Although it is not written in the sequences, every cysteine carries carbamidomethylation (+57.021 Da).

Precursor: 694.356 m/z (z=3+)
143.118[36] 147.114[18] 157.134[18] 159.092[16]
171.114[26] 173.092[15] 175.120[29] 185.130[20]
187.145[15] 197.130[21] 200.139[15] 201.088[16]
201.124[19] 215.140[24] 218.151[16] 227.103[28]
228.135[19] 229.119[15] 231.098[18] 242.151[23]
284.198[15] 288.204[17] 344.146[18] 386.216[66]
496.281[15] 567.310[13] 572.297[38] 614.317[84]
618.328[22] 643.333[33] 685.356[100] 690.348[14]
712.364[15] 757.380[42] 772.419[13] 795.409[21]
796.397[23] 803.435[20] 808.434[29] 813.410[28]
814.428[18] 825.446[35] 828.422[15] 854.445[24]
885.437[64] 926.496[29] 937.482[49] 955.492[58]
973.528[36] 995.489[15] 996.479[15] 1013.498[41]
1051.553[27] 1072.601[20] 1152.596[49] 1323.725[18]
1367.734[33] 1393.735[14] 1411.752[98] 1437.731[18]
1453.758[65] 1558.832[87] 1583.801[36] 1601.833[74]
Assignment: LLFHLDDTIQGANAWPNR (0.99)
Theoretical neutral mass: 2080.0490 Da | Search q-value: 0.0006 | Protein: phosphoenolpyruvate--protein phosphotransferase (ptsP, A0A7H8UDJ8) | Position in protein: 305-322 | Measured neutral mass: 2080.046 Da | Stretches of unproven order: L1-D7, P16-N17
Matched peaks:
- imm(W), 159.092
- y1, 175.120
- internal-LDD, 344.146
- y3, 386.216
- y4, 572.297
- y11++, 614.317
- b11-H2O++, 618.328
- y5, 643.333
- y6, 757.380
- y7, 828.422
- b7, 854.445
- y8, 885.437
- b8-H2O, 937.482
- b8, 955.492
- y9-NH3, 996.479
- y9, 1013.498

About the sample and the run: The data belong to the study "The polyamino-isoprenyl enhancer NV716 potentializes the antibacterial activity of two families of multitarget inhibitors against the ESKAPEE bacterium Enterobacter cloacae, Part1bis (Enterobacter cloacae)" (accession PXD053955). This one is from Enterobacter cloacae. Sample conditions: strain: ATCC 23355; material: cell lysate; extract: streptavidin enrichment of click-labelled proteins. Enzyme: trypsin. The instrument used was Q Exactive Plus. Where isotope peaks gave a fragment's charge, it was converted to its singly charged m/z.